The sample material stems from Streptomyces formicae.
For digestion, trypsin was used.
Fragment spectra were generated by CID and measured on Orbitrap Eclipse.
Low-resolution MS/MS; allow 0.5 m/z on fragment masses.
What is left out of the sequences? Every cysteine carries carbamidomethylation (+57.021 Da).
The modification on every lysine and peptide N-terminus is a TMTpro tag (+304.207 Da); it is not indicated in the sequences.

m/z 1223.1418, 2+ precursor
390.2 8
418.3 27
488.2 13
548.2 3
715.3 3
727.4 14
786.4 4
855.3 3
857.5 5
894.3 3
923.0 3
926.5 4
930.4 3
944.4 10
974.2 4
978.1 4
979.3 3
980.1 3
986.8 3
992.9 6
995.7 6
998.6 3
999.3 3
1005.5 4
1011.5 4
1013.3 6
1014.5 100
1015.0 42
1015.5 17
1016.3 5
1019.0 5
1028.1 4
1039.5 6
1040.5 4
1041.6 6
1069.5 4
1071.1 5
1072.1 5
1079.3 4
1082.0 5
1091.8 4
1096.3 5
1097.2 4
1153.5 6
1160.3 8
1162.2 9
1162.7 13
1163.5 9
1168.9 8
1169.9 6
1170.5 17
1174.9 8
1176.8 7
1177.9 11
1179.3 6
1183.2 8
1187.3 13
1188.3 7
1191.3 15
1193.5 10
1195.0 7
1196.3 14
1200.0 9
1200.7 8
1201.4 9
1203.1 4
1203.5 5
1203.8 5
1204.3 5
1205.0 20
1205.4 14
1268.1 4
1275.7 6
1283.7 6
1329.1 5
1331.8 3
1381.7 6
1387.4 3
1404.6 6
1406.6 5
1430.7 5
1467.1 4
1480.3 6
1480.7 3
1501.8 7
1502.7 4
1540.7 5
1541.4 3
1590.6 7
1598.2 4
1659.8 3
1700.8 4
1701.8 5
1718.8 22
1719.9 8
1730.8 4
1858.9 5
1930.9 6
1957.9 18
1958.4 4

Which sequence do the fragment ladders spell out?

Precursor record: m/z 1223.1418 | charge 2+ | neutral mass 2444.269 Da.

The y series goes from the C-terminus, and its starting value is water plus a proton (19.018):
y ion 488.2: +469.2 = an open gap
y ion 715.3: +227.1 = perhaps A + R, or L/I + N, or Q + V (order unknown)
y ion 786.4: +71.1 = A
y ion 857.5: +71.1 = A
y ion 944.4: +86.9 = S
y ion 1015.5: +71.1 = A
y ion 1162.7: +147.2 = F
y ion 1275.7: +113.0 = L/I
y ion 1404.6: +128.9 = E
y ion 1718.8: +314.2 = perhaps Q + W (order unknown)
y ion 1930.9: +212.1 = perhaps D + P, or L/I + V (order unknown)
Mass difference, last y ion to MH+: 514.4 = perhaps L/I + P, after taking off the terminal +304.21 (order unknown)

Starting from a proton (1.007), the b series reads from the N-terminus:
b1 418.3: +417.3 = L/I with the terminal +304.21
b ion 727.4: +309.1 = an open gap
b ion 855.3: +127.9 = Q
b ion 1041.6: +186.3 = W
b ion 1170.5: +128.9 = E
b ion 1283.7: +113.2 = L/I
b ion 1430.7: +147.0 = F
b ion 1501.8: +71.1 = A
b ion 1659.8: +158.0 = perhaps A + S, or G + T (order unknown)
b ion 1730.8: +71.0 = A
b ion 1858.9: +128.1 = Q
b ion 1957.9: +99.0 = V
From the final b ion to the whole peptide (MH+ minus water): 469.4 = an open gap

Across the two ladders, b 418.3 to the complement of y 1930.9: 97.1 = P

Sequence with mass gaps: LP<212.1>QWELFASAAQV<469.2>. Read L as L or I.

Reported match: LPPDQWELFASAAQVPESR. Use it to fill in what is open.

Gap 212.1 -> PD (212.080)
Gap 469.2 -> PESR (469.228)
Calculated mass 2444.266 Da; observed 2444.269 Da.

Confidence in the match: near certain
Fragment annotation:
488.2: y4
715.3: y6
786.4: y7
857.5: y8
944.4: y9
1015.5: y10
1162.7: y11
1275.7: y12
1404.6: y13
1718.8: y15
1930.9: y17
1014.5: y18++
418.3: b1
727.4: b4
855.3: b5
1041.6: b6
1170.5: b7
1283.7: b8
1430.7: b9
1501.8: b10
1659.8: b12
1730.8: b13
1858.9: b14
1957.9: b15
926.5: y9-H2O
1700.8: y15-H2O
1701.8: y15-NH3
1153.5: b7-NH3
390.2: a1
1163.5: y11 iso1
1502.7: b10 iso1
1719.9: y15 iso1